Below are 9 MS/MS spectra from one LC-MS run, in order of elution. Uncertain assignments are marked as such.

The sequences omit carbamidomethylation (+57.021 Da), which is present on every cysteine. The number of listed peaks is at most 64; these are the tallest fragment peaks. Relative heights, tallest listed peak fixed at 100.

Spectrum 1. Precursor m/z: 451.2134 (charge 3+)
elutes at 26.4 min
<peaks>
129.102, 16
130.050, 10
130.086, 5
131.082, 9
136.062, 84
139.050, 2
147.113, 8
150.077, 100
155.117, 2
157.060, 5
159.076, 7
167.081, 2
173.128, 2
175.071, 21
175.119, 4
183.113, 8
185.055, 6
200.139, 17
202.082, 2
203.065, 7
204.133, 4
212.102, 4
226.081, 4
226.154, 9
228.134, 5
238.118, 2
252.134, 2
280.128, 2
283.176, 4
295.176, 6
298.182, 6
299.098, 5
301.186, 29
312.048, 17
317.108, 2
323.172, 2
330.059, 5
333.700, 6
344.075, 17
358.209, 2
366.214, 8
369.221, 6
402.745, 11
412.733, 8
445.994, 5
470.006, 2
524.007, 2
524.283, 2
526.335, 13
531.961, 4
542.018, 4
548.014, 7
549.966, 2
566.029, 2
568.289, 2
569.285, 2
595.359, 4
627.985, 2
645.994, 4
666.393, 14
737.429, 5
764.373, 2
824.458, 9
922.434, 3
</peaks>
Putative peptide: DSNLSAAS[Phospho]PKPGK [99%]
Molecular formula: C53H91N16O23P
Neutral mass: 1350.618 Da
Peaks accounted for:
147.113 y1
204.133 y2
301.186 y3
526.335 y5
764.373 y7
922.434 y9
203.065 b2
317.108 b3
129.102 y1-H2O
130.086 y1-NH3
283.176 y3-H2O
595.359 y6-H3PO4
298.182 y6-H3PO4 2+
666.393 y7-H3PO4
333.700 y7-H3PO4 2+
737.429 y8-H3PO4
369.221 y8-H3PO4 2+
824.458 y9-H3PO4
412.733 y9-H3PO4 2+
185.055 b2-H2O
299.098 b3-H2O
175.071 a2

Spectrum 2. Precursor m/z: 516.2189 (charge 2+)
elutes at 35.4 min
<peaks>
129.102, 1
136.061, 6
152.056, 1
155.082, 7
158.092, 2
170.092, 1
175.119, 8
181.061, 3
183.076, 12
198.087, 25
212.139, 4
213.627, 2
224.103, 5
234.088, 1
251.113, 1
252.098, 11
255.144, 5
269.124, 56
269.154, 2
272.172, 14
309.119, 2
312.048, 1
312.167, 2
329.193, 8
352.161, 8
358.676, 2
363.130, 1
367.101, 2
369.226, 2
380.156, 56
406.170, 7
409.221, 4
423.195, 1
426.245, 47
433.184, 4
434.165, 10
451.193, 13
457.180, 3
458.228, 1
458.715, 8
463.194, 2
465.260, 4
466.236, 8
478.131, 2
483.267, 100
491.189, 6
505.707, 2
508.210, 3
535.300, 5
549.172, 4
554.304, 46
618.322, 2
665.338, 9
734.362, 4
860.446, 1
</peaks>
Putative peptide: [Gln->pyro-Glu]-QAS[Phospho]QAGPGPR [99%]
Molecular formula: C39H63N14O17P
Neutral mass: 1030.423 Da
Peaks accounted for:
175.119 y1
272.172 y2
329.193 y3
426.245 y4
483.267 y5
554.304 y6
183.076 b2
478.131 b4
549.172 b5
158.092 y1-NH3
255.144 y2-NH3
312.167 y3-NH3
409.221 y4-NH3
466.236 y5-NH3
665.338 y7-NH3
252.098 b3-H3PO4
380.156 b4-H3PO4
451.193 b5-H3PO4
508.210 b6-H3PO4
155.082 a2
367.101 int(AS[Phospho]Q)

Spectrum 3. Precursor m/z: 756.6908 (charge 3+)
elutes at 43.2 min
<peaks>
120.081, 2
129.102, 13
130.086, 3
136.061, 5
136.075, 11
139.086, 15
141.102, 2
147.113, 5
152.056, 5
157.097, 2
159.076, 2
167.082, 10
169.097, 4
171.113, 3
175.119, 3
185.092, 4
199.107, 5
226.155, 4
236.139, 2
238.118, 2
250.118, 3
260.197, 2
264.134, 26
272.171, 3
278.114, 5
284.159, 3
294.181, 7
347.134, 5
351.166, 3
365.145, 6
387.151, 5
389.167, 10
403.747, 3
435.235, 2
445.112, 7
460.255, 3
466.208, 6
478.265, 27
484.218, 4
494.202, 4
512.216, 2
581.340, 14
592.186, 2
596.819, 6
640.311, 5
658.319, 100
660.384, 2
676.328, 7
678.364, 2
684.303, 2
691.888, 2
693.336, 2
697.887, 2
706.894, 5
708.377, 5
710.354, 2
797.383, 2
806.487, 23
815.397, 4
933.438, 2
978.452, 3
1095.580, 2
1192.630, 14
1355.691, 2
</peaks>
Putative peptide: S[Phospho]PPSYSTLYPSSDPKPSHLK [70%]; SPPS[Phospho]YSTLYPSSDPKPSHLK [15%]; SPPSYS[Phospho]TLYPSSDPKPSHLK [10%]
Positional isomers that this scan does not fully resolve.
Neutral mass: 2267.051 Da
Peaks accounted for (best match):
147.113 y1
260.197 y2
581.340 y5
806.487 y7
403.747 y7 2+
1095.580 y10
1192.630 y11
596.819 y11 2+
1355.691 y12
129.102 y1-H2O
130.086 y1-NH3
167.082 b2-H3PO4
264.134 b3-H3PO4
351.166 b4-H3PO4
815.397 b8-H3PO4
978.452 b9-H3PO4
387.151 int(PSSD)
435.235 int(PSHL)
660.384 int(PKPSHL)
136.075 immonium Y

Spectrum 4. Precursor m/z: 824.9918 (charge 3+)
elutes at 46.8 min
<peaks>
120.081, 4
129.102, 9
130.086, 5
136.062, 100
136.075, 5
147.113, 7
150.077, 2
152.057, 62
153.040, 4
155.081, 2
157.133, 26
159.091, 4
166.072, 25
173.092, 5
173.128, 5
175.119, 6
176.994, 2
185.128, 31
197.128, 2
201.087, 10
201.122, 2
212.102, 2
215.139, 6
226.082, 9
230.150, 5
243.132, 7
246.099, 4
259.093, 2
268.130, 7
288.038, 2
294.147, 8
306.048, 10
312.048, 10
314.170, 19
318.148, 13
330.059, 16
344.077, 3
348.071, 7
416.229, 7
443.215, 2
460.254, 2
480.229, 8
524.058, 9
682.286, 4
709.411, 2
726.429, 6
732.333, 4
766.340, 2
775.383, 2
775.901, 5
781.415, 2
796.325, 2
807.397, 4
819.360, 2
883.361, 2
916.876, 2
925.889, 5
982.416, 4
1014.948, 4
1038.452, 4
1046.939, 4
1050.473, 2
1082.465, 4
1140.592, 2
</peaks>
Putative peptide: IAELEEERS[Phospho]QGS[Phospho]TSNSDWM[Oxidation]K [45%]; IAELEEERSQGS[Phospho]T[Phospho]SNSDWM[Oxidation]K [20%]; IAELEEERS[Phospho]QGST[Phospho]SNSDWM[Oxidation]K [15%]
Positional isomers that this scan does not fully resolve.
Neutral mass: 2471.954 Da
Peaks accounted for (best match):
147.113 y1
294.147 y2
480.229 y3
682.286 y5
796.325 y6
883.361 y7
185.128 b2
314.170 b3
129.102 y1-H2O
130.086 y1-NH3
230.150 y2-CH4SO
416.229 y3-CH4SO
732.333 y6-CH4SO
819.360 y7-CH4SO
157.133 a2
443.215 int(AELE)
159.091 immonium W

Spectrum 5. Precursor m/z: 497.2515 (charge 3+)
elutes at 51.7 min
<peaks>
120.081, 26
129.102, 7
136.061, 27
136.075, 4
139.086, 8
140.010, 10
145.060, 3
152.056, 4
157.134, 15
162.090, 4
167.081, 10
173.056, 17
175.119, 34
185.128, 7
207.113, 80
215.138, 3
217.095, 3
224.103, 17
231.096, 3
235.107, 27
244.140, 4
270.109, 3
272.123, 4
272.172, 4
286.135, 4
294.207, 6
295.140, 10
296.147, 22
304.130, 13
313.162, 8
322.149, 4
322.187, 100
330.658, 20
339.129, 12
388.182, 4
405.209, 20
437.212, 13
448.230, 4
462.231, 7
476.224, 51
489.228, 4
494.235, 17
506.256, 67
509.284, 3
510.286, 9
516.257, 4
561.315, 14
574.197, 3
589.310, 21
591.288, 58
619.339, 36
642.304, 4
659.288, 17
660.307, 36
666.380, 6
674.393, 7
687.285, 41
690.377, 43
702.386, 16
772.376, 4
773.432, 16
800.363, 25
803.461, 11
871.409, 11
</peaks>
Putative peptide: RSS[Phospho]YLLAITTER [90%]; RS[Phospho]SYLLAITTER [10%]
Positional isomers that this scan does not fully resolve.
Molecular formula: C61H105N18O23P
Neutral mass: 1488.733 Da
Peaks accounted for (best match):
175.119 y1
405.209 y3
506.256 y4
619.339 y5
690.377 y6
803.461 y7
244.140 b2
574.197 b4
687.285 b5
800.363 b6
871.409 b7
388.182 y3-NH3
489.228 y4-NH3
313.162 b3-H3PO4
476.224 b4-H3PO4
589.310 b5-H3PO4
702.386 b6-H3PO4
773.432 b7-H3PO4
659.288 a5
772.376 a6
136.075 immonium Y

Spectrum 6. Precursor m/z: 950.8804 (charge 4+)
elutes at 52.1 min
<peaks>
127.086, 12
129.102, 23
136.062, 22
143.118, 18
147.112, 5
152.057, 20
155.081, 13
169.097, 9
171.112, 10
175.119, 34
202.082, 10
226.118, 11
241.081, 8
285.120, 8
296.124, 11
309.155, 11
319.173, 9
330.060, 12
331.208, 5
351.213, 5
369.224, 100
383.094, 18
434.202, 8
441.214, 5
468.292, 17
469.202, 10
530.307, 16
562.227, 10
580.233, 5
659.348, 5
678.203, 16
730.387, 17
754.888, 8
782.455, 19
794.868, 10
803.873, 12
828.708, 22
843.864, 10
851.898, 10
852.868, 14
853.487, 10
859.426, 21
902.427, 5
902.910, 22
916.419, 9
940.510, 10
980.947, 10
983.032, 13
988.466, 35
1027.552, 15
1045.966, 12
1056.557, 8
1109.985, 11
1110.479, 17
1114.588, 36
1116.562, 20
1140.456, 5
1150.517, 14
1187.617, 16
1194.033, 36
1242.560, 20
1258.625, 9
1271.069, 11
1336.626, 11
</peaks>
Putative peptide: NST[Phospho]PSEPDS[Phospho]GQGPPAEEEEGEEEAAKEEAEAQGVR [55%]; NST[Phospho]PS[Phospho]EPDSGQGPPAEEEEGEEEAAKEEAEAQGVR [35%]; NSTPS[Phospho]EPDS[Phospho]GQGPPAEEEEGEEEAAKEEAEAQGVR [5%]
Positional isomers that this scan does not fully resolve.
Neutral mass: 3799.492 Da
Peaks accounted for (best match):
175.119 y1
331.208 y3
530.307 y5
659.348 y6
730.387 y7
859.426 y8
988.466 y9
1116.562 y10
1187.617 y11
1258.625 y12
851.898 y16 2+
916.419 y17 2+
980.947 y18 2+
1109.985 y20 2+
1194.033 y22 2+
1242.560 y23 2+
828.708 y23 3+
1271.069 y24 2+
202.082 b2
383.094 b3
285.120 b3-H3PO4
469.202 b5-H3PO4
678.203 b6-H2O
1110.479 y20 2+ 13C

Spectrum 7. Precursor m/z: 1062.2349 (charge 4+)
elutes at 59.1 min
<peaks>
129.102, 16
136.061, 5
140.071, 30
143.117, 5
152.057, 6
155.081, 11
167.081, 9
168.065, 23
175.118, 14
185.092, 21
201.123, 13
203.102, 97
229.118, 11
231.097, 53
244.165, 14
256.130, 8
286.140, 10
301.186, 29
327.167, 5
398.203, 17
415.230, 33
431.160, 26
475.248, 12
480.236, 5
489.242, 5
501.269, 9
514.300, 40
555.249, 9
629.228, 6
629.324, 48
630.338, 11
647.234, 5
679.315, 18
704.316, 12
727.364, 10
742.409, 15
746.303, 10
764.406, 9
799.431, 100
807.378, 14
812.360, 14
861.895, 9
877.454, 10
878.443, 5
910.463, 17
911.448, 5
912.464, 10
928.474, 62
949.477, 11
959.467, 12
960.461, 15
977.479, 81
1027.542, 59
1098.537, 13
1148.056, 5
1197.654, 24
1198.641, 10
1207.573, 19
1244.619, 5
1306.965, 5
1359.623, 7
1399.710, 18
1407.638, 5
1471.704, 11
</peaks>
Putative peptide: TEPGTATNHQGLPSMDSEVLEMS[Phospho]PEKSDGIVEGIDVNGPK [90%]
Molecular formula: C174H282N47O70PS2
Neutral mass: 4244.910 Da
Peaks accounted for:
244.165 y2
301.186 y3
415.230 y4
514.300 y5
629.324 y6
742.409 y7
799.431 y8
928.474 y9
1027.542 y10
1197.654 y12
1399.710 y14
764.406 y15 2+
877.454 y17 2+
231.097 b2
1207.573 b12
129.102 y1-H2O
398.203 y4-NH3
910.463 y9-H2O
911.448 y9-NH3
977.479 y19-H3PO4 2+
1098.537 y21-H3PO4 2+
203.102 a2
155.081 int(PG)
167.081 int(PS-H2O)
185.092 int(PS)
201.123 int(EV-CO)
229.118 int(EV)
256.130 int(PGT)
286.140 int(DGI)
327.167 int(PGTA)
431.160 int(PSMD)
647.234 int(PSMDSE)

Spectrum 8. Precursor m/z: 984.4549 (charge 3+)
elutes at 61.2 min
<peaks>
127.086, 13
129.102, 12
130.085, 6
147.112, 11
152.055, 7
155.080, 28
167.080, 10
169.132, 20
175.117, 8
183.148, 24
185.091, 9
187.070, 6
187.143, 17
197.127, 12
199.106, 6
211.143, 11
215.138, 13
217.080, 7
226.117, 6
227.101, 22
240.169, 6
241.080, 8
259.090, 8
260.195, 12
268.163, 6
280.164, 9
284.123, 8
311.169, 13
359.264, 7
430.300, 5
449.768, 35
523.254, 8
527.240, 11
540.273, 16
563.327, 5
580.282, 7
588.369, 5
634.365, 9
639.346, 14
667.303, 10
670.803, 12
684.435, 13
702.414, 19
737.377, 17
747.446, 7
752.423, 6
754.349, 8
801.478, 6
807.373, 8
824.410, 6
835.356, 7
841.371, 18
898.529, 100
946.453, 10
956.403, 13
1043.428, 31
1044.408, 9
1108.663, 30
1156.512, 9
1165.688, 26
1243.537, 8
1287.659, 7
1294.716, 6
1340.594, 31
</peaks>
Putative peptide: AQLLHALS[Phospho]LDEGGPEPSLSDSSSGGSFGR [99%]
Molecular formula: C121H192N35O49P
Neutral mass: 2950.343 Da
Peaks accounted for:
175.117 y1
523.254 y5
580.282 y6
667.303 y7
754.349 y8
841.371 y9
956.403 y10
1043.428 y11
1156.512 y12
1243.537 y13
1340.594 y14
670.803 y14 2+
563.327 b5
634.365 b6
747.446 b7
1287.659 b13-H3PO4
946.453 b18-NH3 2+
284.123 int(GPE)

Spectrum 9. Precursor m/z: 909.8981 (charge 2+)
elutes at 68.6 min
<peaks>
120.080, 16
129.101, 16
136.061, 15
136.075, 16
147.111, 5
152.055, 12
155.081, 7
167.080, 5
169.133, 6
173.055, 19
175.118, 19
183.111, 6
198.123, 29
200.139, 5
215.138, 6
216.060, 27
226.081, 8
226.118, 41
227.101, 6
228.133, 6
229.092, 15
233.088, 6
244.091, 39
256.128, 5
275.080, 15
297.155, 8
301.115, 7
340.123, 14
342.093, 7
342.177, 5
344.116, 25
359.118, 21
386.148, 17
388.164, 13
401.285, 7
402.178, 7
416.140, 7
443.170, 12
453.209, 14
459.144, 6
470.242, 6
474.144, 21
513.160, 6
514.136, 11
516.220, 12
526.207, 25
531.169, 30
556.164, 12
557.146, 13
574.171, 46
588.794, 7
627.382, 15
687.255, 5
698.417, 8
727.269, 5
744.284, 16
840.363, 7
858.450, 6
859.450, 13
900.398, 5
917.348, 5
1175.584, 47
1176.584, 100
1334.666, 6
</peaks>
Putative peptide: AGPCGT[Phospho]LPTASS[Phospho]ALSLR [20%]; AGPCGT[Phospho]LPTASSALS[Phospho]LR [15%]; AGPCGT[Phospho]LPTAS[Phospho]SALSLR [15%]; AGPCGTLPTAS[Phospho]SALS[Phospho]LR [10%]
Positional isomers that this scan does not fully resolve.
Neutral mass: 1817.782 Da
Peaks accounted for (best match):
175.118 y1
226.118 b3
386.148 b4
443.170 b5
526.207 b6-H3PO4
917.348 b9-H2O
198.123 a3

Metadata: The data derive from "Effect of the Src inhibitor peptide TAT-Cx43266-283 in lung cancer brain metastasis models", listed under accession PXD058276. Organism(s): Mus musculus. Sample conditions: extract: phosphopeptides (titanium dioxide enrichment). The digestion used trypsin. Spectra were acquired on Q Exactive.